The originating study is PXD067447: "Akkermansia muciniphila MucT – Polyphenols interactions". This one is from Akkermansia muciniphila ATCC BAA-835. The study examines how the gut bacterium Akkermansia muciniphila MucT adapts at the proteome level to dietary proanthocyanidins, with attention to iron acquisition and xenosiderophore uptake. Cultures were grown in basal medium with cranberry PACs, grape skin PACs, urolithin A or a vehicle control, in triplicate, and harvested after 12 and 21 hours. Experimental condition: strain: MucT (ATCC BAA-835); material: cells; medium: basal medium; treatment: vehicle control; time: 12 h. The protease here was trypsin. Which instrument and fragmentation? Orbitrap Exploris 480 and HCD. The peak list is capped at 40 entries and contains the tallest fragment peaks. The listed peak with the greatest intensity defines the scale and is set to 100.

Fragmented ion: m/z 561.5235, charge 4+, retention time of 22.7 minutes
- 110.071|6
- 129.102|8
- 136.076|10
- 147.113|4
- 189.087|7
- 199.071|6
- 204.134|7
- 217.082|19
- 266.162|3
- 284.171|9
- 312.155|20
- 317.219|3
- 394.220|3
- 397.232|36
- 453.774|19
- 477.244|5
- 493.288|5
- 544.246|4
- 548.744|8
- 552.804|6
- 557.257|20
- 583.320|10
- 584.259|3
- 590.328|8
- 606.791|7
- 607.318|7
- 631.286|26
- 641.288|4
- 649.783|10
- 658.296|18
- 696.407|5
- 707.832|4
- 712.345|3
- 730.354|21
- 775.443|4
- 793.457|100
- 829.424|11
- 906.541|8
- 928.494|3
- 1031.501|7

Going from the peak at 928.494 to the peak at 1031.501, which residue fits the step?
Between the peaks lies a gap of 103.007, matching cysteine (C), for which the residue mass is 103.009.

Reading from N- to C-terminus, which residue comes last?
K = lysine.

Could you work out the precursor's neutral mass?
That works out to 2242.065 Da: (m/z − 1.00728) × 4.

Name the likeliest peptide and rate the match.
KGHAVNYNNDVCVVVSMEHK
Conf.: confident, 99%

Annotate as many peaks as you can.
147.113 = y1+, 284.171 = y2+, 631.286 = y5+, 730.354 = y6+, 829.424 = y7+, 928.494 = y8+, 1031.501 = y9+, 394.220 = b4+, 493.288 = b5+, 557.257 = b10++, 606.791 = b11++, 658.296 = b12++, 707.832 = b13++, 129.102 = y1-H2O+, 266.162 = y2-H2O+, 712.345 = y6-H2O+, 548.744 = b10-NH3++, 649.783 = b12-NH3++, 110.071 = imm H, 136.076 = imm Y
Further peaks fit a co-eluting peptide: DTLPLHELGK (2+, m/z 561.81): 204.134 = y2+, 217.082 = b2+, 317.219 = y3+, 583.320 = y5+, 696.407 = y6+, 793.457 = y7+, 906.541 = y8+